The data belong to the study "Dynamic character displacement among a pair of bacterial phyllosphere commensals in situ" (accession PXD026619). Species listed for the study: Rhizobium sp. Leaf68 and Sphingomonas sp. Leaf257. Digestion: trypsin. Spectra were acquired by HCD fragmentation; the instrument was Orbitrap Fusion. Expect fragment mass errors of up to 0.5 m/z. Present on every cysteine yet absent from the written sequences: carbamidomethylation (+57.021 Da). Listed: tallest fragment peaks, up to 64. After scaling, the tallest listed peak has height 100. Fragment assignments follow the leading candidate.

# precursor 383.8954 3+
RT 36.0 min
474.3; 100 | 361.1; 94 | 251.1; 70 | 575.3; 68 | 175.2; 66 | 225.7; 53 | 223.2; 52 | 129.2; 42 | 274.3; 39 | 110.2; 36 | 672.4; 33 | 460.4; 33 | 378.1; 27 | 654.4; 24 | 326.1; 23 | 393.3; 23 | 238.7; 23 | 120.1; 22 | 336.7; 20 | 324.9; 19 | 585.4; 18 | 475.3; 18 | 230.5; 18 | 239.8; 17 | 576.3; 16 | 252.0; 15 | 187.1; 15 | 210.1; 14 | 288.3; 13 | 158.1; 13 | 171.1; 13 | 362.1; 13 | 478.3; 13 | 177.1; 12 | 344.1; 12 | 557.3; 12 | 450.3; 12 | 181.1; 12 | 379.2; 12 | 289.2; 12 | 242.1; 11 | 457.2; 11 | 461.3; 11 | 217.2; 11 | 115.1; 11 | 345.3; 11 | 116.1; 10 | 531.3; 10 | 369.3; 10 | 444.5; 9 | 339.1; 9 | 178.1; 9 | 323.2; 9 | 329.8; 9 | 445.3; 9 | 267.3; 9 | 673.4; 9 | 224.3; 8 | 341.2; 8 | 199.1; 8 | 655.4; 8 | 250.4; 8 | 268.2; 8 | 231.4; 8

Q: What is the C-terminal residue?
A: R = arginine.

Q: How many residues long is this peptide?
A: Number of residues: 10.

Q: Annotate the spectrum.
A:
y1 175.2
y3 361.1
y4 474.3
y6 672.4
y6^2+ 336.7
b2 251.1
b4 478.3
y1-17 158.1
y3-17 344.1
y4-17 457.2
b4-18 460.4
a2 223.2
y5^2+ or b5^2+ 288.3
y8^2+ or a4 450.3
b5-18 or y5-18 557.3
y5 or b5 575.3
H immonium 110.2
y3 13C 362.1
y4 13C 475.3
y6 13C 673.4

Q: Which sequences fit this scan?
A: HLKVPTLGER
Certainty: firm

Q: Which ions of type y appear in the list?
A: y1, y3, y4 and y6.

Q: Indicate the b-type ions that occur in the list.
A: b2 and b4.